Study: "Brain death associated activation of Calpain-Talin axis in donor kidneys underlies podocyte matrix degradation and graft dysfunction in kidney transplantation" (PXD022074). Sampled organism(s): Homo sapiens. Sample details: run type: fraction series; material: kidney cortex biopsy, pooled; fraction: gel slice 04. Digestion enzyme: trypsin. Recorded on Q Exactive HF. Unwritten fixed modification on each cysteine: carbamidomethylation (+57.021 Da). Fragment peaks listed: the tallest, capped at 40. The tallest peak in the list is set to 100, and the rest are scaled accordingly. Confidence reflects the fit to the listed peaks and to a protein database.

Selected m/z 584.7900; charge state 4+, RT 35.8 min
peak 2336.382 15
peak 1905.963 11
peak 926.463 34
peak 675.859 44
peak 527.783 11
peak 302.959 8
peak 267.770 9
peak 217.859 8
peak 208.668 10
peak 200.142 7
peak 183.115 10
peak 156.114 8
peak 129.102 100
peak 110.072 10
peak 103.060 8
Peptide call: no reliable match